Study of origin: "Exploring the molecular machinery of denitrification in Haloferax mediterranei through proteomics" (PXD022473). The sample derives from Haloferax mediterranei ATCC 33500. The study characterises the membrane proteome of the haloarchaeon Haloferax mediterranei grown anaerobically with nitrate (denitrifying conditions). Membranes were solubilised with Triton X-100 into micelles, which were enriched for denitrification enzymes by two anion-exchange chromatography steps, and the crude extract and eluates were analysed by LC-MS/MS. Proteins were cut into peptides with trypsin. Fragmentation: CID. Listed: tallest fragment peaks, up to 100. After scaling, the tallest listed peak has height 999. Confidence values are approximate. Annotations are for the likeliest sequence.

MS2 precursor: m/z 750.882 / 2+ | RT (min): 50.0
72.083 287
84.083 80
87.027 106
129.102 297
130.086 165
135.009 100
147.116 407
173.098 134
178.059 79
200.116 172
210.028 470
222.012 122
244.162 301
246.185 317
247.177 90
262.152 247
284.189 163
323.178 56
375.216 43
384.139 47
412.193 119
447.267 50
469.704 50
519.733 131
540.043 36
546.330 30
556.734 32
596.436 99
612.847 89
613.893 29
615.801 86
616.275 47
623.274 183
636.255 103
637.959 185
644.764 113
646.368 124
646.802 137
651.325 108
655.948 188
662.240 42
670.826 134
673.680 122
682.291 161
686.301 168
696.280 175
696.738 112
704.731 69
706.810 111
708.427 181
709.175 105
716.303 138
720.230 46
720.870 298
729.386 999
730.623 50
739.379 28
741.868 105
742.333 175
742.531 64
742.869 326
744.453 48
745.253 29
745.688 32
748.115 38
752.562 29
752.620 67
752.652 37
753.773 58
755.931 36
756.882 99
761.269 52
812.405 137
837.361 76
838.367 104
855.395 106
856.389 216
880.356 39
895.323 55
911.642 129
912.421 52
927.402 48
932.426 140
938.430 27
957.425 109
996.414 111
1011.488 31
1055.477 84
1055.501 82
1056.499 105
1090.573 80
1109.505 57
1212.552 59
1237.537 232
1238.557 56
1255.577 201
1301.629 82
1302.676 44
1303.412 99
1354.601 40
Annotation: 246.185: y2 | 129.102: y1-H2O | 72.083: immonium V | 1255.577: b11 | 200.116: b1 | 130.086: y1-NH3 | 519.733: b9-NH3(2+) | 646.368: y6 | 412.193: b3 | 651.325: y12(2+) | 855.395: b7 | 741.868: prec-H2O(2+) | 1056.499: b9+i | 838.367: b7-NH3 | 1055.501: b9 | 1301.629: y12 | 1109.505: b10-NH3 | 1238.557: b11-NH3 | 375.216: y3 | 938.430: b8-H2O
Sequence: [Carbamyl]-RPDSLQDTVAEVK (confidence 40%) / other (confidence 60%)
Measured neutral mass: 1499.749 Da